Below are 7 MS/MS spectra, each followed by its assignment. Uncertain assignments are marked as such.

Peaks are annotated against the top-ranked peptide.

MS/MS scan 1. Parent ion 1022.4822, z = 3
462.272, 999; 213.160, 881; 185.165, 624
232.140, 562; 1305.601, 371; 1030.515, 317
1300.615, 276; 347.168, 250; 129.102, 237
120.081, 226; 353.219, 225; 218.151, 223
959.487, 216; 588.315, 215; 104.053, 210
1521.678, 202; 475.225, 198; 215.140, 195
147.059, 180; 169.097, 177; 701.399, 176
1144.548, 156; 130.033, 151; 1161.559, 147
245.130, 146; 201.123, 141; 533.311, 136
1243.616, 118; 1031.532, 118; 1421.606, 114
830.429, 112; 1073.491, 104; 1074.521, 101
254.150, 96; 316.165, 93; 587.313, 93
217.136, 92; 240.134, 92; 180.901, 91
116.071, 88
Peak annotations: y2 = 232.140; y3 = 347.168; y4 = 475.225; y5 = 588.315; y6 = 701.399; y7 = 830.429; y8 = 959.487; y9 = 1030.515; y10 = 1161.559; y12 = 1305.601; y14 = 1521.678; b10 = 1073.491; b11 = 1144.548; b12 = 1243.616; b13 = 1300.615; imm(M) = 104.053
Proposed peptide: IREQADMATGAVGMITDGSMAEEILQN[Deamidated]GR
Confidence in the match: near certain

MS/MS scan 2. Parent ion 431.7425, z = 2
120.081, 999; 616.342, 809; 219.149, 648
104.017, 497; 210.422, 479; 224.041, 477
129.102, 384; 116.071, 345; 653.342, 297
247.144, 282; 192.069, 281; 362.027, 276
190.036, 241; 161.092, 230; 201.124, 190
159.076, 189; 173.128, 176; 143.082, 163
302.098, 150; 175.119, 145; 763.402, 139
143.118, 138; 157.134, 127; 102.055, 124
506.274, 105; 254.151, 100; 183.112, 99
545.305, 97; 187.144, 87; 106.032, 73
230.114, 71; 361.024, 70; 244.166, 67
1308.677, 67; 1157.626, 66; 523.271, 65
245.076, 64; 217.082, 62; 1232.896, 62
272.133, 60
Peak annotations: y1 = 175.119; y4 = 545.305; y5 = 616.342; b2 = 247.144; y2-NH3 = 272.133; a2 = 219.149; imm(F) = 120.081
Proposed peptide: VFALE[Methyl]NR
Confidence in the match: very likely

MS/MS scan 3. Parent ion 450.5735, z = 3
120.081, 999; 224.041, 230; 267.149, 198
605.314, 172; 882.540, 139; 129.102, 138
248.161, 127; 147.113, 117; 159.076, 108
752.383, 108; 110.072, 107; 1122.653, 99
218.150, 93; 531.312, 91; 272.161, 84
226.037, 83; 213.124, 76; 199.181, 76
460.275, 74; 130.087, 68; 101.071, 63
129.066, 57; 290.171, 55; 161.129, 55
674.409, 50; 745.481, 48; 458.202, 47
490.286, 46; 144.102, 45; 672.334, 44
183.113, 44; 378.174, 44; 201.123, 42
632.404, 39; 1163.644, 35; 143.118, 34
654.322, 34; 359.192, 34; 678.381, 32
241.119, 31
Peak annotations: y1 = 147.113; y2 = 290.171; y4 = 460.275; y5 = 531.312; y6 = 678.381; y10 = 1163.644; b4 = 458.202; b6 = 672.334; y1-H2O = 129.102; y1-NH3 = 130.087; y2-H2O = 272.161; b6-H2O = 654.322; a2 = 159.076; int. AG-CO = 101.071; int. AG = 129.066; imm(F) = 120.081
Proposed peptide: DADRLTFAGIE[Methyl]K
Confidence in the match: very likely

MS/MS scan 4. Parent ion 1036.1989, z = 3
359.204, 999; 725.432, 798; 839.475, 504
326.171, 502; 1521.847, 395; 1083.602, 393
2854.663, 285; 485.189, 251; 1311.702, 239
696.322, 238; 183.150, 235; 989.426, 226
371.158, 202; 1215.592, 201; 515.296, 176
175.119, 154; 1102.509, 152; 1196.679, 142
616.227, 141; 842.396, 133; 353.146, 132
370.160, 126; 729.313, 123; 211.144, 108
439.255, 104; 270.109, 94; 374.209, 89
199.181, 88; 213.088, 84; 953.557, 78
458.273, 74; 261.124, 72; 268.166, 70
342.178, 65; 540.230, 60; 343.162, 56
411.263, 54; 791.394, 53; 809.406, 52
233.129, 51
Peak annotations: y1 = 175.119; y3 = 359.204; y4 = 458.273; y5 = 515.296; y7 = 725.432; y8 = 839.475; y10 = 1083.602; y11 = 1196.679; y12 = 1311.702; y14 = 1521.847; b7 = 842.396; b9 = 1102.509; b10 = 1215.592; y3-NH3 = 342.178; a2 = 199.181; int. LP-CO = 183.150; int. LP = 211.144; int. PD = 213.088; int. PY-CO = 233.129; int. PY = 261.124; int. PLG = 268.166; int. PDG = 270.109; int. LPD = 326.171; int. PE[Methyl]E = 370.160; int. PDGT = 371.158; int. PYL = 374.209; int. PIDI = 439.255; int. PE[Methyl]ED = 485.189; int. PE[Methyl]EDM = 616.227
Proposed peptide: ILPE[Methyl]EDMPYLPDGTPIDIMLNPLGVPSR
Confidence in the match: long shot
Lower-ranked matches: ILPEE[Methyl]DMPYLPDGTPIDIMLNPLGVPSR (long shot); ILPEED[Methyl]MPYLPDGTPIDIMLNPLGVPSR (long shot)

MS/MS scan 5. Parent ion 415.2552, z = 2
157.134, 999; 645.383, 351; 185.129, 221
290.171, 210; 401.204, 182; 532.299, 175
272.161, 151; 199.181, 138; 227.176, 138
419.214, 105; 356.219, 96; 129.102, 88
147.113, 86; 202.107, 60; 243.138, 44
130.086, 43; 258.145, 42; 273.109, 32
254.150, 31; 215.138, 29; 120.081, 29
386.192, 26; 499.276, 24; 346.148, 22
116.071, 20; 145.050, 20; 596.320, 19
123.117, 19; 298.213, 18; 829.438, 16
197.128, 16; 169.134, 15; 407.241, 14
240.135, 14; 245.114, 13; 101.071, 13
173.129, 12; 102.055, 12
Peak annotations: y1 = 147.113; y2 = 290.171; y3 = 419.214; y4 = 532.299; y5 = 645.383; b2 = 185.129; b3 = 298.213; y1-H2O = 129.102; y1-NH3 = 130.086; y2-H2O = 272.161; y3-H2O = 401.204; a2 = 157.134; int. IL-CO = 199.181; int. IL = 227.176; int. EE[Methyl]-CO = 245.114; int. EE[Methyl] = 273.109; int. LLE = 356.219; int. LEE[Methyl] = 386.192; int. LLEE[Methyl] = 499.276; imm(E) = 102.055
Proposed peptide: AILLEE[Methyl]K
Confidence in the match: very likely

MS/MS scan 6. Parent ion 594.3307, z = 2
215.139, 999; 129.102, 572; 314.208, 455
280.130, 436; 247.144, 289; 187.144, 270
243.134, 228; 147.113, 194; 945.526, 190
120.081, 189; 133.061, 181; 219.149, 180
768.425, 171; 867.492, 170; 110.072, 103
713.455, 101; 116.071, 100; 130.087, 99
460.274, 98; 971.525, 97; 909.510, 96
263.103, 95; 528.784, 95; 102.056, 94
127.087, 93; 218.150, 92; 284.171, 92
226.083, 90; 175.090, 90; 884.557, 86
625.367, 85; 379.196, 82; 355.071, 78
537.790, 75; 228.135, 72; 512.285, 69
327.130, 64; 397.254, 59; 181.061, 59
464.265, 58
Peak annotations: y1 = 147.113; y2 = 218.150; y4 = 460.274; y8 = 945.526; y9++ = 537.790; b2 = 243.134; y1-H2O = 129.102; y1-NH3 = 130.087; y3-NH3 = 314.208; y8-H2O++ = 464.265; y9-H2O++ = 528.784; a2 = 215.139; imm(E) = 102.056
Proposed peptide: LEEDKIELAK
Confidence in the match: near certain

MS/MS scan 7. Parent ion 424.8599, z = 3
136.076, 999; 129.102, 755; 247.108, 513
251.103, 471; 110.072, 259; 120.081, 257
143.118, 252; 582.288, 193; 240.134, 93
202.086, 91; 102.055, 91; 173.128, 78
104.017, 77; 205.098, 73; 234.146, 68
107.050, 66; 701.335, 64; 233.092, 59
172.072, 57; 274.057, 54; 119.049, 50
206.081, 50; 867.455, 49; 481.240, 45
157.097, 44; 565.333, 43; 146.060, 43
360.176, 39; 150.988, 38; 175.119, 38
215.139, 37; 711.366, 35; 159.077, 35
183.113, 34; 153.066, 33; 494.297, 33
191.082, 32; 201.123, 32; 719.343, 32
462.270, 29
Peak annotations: y1 = 175.119; y3 = 481.240; y4 = 582.288; y5 = 719.343; y5++ = 360.176; y5-H2O = 701.335; a2 = 251.103; int. FG = 205.098; imm(H) = 110.072; imm(F) = 120.081; imm(Y) = 136.076
Proposed peptide: DYFGAHTYE[Methyl]R
Confidence in the match: toss-up

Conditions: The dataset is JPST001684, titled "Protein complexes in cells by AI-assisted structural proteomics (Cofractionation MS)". Organism of origin: Bacillus subtilis subsp. subtilis str. 168. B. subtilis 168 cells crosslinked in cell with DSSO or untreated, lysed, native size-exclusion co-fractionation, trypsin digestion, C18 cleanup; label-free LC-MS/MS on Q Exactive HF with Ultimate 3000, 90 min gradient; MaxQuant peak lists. Cleavage enzyme: trypsin.